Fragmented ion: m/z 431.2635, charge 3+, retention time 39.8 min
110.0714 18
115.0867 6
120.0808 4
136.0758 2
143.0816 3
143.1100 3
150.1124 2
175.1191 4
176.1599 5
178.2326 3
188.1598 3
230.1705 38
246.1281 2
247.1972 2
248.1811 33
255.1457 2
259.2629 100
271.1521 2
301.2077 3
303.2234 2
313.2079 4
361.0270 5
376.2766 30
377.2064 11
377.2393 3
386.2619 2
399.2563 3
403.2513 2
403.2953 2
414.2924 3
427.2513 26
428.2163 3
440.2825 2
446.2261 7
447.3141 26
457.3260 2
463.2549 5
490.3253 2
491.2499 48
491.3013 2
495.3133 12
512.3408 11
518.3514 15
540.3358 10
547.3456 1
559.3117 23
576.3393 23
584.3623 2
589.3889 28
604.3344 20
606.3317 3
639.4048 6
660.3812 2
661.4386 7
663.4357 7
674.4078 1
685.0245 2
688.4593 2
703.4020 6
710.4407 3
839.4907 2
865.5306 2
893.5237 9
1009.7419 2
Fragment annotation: y1+ +K[TMT6plex] = 376.2766 | y2+ +A = 447.3141 | y3+ +A = 518.3514 | y4+ +A = 589.3889 | y5+ +V = 688.4593 | b1+ +[TMT6plex]-M[Oxidation] = 377.2064 | b2+ +N = 491.2499 | b3+ +I = 604.3344 | b4+ +V = 703.4020 | b2-CH4SO+ = 427.2513 | b3-CH4SO+ = 540.3358 | b4-CH4SO+ = 639.4048 | b5-CH4SO+ = 710.4407 | a2+ = 463.2549 | a3+ = 576.3393 | cleaved tag = 230.1705
Suggested sequence: [TMT6plex]-M[Oxidation]NIVAAAK[TMT6plex]
How sure: 99%
Precursor mass error: -3.8 ppm
Share of listed intensity explained: 48%
Cleavages seen: 7 of 7
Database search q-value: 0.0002
Protein match: Protein-glutamine gamma-glutamyltransferase (tgl, P40746)
Location: 53-60
Organism: Bacillus subtilis
Residues the ladder does not order: none

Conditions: Species: Bacillus subtilis PY79. Sample details: strain: PY79; material: mature spores; extract: high pH reversed-phase peptide fraction; fraction: 7. The protease here was trypsin. Spectra from Orbitrap Fusion.